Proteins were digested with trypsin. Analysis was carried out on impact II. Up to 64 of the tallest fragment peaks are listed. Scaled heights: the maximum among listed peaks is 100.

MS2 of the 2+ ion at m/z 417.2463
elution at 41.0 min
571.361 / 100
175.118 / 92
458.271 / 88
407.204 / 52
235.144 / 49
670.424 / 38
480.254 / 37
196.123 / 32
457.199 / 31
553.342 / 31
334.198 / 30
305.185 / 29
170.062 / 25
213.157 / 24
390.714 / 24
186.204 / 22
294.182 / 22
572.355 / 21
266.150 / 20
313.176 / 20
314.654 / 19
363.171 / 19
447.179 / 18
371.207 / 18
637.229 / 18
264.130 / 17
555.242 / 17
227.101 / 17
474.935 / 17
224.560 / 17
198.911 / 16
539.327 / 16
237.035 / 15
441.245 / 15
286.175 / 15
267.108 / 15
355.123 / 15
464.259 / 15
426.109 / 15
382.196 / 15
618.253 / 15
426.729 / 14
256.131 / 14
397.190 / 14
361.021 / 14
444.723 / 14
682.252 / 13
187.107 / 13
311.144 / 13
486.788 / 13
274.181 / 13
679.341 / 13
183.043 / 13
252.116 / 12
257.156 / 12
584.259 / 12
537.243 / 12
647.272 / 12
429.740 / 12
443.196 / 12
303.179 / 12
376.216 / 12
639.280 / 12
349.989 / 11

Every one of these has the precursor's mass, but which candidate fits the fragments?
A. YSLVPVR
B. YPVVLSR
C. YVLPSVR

Option C. For the b and y ions, the match counts are 2 for A, 3 for B and 5 for C.

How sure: fairly high
Fragment ions:
| m/z | ion |
|---|---|
| 175.118 | y1 |
| 458.271 | y4 |
| 571.361 | y5 |
| 670.424 | y6 |
| 376.216 | b3 |
| 257.156 | y2-NH3 |
| 441.245 | y4-NH3 |
| 553.342 | y5-H2O |
| 235.144 | a2 |